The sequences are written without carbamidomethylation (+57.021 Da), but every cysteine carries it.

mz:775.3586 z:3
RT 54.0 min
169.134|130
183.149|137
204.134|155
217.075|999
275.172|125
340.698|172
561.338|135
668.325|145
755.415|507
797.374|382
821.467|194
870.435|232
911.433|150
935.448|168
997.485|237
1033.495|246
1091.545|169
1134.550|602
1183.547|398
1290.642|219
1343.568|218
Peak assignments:
ion	m/z
y11	1183.547
y7	797.374
y9	997.485
y12	1343.568
b7	821.467
y2	204.134
y6	668.325
y3	275.172
Proposed peptides:
* HKMTPILCCGESLETYEAGK: fairly high, 90%
Molecular formula: C98H158N26O33S3
Calculated monoisotopic mass: 2323.0647 Da
Mass error: -4.6 ppm
Intensity explained: 32%
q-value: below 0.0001
Order not fixed by the main ion series: H1-L7, G10-E11, S12-L13, T15-E17, G19-K20

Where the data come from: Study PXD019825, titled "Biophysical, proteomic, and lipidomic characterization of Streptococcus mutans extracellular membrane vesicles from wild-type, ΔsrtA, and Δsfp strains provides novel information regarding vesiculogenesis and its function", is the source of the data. The sample was obtained from Streptococcus mutans serotype C. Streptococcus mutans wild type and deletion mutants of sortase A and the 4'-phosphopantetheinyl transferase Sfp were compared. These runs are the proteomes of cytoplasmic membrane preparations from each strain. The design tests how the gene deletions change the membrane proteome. Sample details: material: cytoplasmic membrane; medium: Terleckyj defined medium; genotype: sfp deletion. Digestion of the proteins employed trypsin. MS/MS acquired on Q Exactive HF.